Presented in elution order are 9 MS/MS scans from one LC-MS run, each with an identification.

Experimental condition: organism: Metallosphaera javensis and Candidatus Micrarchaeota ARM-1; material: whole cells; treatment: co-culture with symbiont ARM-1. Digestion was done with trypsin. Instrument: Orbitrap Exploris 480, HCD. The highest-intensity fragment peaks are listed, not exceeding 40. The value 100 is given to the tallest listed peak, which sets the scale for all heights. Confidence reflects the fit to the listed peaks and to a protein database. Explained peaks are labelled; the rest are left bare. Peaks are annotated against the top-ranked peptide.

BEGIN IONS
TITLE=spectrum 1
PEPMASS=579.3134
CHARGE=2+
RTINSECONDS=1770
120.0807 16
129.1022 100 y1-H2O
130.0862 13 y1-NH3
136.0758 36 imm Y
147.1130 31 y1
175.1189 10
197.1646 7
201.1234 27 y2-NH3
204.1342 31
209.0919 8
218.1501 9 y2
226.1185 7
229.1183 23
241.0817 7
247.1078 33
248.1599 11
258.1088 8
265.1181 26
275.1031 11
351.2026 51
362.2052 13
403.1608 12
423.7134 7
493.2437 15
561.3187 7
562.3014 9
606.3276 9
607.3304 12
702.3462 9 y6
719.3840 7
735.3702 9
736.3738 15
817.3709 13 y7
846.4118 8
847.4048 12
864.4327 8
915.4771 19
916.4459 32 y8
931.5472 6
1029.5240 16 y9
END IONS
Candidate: KLVDYASYAK (very strong)
Likely also present: EYQELMNTK/2 at m/z 578.27, with 248.1599: y2, 362.2052: y3, 493.2437: y4, 606.3276: y5, 735.3702: y6

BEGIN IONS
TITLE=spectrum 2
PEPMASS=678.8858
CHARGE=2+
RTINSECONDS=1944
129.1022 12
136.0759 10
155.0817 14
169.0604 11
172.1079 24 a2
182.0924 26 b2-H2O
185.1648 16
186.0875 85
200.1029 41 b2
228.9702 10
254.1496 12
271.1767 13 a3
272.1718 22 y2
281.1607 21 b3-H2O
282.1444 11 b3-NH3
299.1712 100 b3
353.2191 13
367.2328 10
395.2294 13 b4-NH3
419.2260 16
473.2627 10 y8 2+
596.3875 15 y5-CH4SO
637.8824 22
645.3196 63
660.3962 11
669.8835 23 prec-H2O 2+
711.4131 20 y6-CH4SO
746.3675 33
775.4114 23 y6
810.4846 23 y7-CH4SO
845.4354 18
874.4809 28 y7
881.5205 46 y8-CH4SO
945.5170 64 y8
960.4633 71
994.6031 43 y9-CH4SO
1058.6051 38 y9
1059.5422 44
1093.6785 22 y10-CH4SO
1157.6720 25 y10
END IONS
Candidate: QAVIAVDM[Oxidation]IKPR (very strong)

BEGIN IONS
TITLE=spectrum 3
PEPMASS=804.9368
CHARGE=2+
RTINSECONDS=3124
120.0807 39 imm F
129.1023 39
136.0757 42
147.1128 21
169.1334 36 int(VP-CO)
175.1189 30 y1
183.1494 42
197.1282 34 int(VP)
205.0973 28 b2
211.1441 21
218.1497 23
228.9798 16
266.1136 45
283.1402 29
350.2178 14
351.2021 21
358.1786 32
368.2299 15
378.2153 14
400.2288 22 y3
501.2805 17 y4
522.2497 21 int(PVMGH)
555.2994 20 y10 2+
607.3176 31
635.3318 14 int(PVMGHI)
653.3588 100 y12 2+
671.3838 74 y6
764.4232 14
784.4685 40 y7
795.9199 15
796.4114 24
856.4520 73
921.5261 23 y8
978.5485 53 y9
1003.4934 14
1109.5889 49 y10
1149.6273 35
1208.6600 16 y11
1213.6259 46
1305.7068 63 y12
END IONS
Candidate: FGVPVMGHIGLTPQR (very strong)

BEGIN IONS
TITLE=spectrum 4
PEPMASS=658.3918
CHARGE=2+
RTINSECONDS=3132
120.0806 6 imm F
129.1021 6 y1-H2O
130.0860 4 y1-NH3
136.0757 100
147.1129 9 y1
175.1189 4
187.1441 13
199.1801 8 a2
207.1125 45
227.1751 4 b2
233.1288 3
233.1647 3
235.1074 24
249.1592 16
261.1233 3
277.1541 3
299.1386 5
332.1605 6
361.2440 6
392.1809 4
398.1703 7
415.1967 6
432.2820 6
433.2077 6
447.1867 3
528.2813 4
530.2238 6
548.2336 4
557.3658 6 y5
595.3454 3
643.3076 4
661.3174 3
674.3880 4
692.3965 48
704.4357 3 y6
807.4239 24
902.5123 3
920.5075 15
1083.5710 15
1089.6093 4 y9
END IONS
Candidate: IIFTHFPITVK (strong)

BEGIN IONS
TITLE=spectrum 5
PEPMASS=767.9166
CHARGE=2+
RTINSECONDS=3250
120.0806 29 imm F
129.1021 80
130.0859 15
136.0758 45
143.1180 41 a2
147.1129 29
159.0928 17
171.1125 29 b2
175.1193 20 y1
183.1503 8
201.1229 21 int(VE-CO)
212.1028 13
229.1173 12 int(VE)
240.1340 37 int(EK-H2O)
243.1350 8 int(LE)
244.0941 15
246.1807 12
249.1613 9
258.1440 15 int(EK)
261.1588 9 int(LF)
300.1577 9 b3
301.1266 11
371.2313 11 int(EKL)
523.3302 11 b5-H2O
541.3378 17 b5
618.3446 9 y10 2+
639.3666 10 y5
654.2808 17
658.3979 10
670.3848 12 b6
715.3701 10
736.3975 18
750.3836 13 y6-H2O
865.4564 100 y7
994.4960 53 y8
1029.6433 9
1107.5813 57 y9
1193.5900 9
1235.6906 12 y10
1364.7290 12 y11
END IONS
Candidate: AVEKLEPELFFGR (very strong)

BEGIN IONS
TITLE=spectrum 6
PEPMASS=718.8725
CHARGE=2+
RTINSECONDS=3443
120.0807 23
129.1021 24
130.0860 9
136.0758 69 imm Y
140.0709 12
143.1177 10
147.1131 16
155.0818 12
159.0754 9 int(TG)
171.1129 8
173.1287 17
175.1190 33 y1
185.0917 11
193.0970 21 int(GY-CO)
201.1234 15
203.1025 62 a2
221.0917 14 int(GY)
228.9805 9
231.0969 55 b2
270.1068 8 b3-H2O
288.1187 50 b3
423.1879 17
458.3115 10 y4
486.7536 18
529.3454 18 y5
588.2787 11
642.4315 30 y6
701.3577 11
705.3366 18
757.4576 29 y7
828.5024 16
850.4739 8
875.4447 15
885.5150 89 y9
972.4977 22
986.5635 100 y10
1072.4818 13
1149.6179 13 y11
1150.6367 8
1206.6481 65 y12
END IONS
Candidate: TEGYTGADLAALVR (very strong)

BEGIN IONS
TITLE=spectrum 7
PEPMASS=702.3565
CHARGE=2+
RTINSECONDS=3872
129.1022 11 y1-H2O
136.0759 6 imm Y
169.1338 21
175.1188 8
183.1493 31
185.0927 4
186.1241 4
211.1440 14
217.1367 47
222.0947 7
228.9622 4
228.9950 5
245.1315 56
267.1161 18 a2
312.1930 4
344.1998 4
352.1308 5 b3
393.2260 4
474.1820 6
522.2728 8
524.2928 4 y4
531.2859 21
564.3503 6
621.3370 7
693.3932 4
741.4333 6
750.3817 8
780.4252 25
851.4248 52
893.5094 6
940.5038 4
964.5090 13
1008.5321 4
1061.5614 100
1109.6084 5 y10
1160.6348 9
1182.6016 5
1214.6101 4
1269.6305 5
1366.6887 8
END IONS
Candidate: MYGLNSTIFMVK (strong)

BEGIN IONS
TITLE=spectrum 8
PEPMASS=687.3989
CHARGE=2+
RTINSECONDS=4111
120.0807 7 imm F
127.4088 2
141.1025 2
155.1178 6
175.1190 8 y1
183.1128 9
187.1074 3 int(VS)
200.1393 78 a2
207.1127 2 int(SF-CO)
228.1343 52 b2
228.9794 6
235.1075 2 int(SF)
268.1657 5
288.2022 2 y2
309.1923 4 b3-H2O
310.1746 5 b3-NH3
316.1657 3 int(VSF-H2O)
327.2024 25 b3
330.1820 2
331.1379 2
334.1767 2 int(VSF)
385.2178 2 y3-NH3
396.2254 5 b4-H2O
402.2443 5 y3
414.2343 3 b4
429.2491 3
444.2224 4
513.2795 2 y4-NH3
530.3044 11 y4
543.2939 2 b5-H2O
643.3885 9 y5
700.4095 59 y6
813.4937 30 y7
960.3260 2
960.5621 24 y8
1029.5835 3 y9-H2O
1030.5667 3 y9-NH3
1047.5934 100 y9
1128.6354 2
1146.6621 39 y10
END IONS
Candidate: NLVSFLGIQNIR (very strong)

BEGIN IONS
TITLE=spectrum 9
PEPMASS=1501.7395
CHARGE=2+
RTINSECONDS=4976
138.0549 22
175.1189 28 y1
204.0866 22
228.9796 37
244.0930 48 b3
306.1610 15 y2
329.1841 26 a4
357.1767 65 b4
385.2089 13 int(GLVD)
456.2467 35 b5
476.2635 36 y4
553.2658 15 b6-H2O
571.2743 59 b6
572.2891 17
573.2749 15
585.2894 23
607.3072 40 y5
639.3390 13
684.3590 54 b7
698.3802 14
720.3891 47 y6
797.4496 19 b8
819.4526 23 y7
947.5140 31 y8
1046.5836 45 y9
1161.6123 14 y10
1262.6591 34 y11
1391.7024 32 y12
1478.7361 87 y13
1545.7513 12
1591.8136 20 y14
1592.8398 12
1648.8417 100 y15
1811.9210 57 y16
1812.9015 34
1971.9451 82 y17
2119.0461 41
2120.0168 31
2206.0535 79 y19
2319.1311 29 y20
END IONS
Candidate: DAGLVDILSFC[Carbamidomethyl]YGLSETDVQVLMGLMR (very strong)